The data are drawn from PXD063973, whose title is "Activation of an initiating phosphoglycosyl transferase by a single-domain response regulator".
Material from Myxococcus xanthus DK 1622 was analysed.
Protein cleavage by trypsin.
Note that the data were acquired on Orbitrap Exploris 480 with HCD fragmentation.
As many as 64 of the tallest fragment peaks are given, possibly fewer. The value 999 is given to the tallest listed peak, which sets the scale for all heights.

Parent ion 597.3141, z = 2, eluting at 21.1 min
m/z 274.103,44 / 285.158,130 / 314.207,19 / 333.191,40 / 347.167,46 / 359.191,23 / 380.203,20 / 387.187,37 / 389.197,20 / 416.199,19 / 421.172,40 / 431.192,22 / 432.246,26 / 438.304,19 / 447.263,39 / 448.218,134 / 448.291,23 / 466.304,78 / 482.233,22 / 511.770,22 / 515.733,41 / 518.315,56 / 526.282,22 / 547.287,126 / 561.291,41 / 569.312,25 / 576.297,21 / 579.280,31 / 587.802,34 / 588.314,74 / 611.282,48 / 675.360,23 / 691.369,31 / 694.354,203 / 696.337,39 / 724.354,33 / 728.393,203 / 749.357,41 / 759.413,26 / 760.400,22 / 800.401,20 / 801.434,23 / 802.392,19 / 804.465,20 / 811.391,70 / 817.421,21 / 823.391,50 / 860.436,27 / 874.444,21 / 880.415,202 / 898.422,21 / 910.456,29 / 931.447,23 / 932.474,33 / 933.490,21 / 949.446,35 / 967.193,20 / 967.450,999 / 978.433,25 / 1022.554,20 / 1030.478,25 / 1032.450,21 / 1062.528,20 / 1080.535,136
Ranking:
* ILSGEFVTGDR: 99%
PTMs: none
Molecular formula: C52H84N14O18
Calculated mass: 1192.6088 Da
Error: +4.1 ppm
Explained intensity: 62%
Backbone bonds with an ion: 8 of 10
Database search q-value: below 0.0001
Taxon: Myxococcus xanthus
Precursor neutral mass: 1192.614 Da
Residues whose order the peaks leave open: G9-R11
Fragment annotation:
int. SGE	274.10
b3+	314.21
y3+	347.17
int. LSGE	387.19
int. SGEF	421.17
y4-NH3+	431.19
y4+	448.22
y5+	547.29
p-H2O++	588.31
y6+	694.35
b7-H2O+	728.39
y7+	823.39
y8+	880.42
y9-H2O+	949.45
y9+	967.45
y10-H2O+	1062.53
y10+	1080.54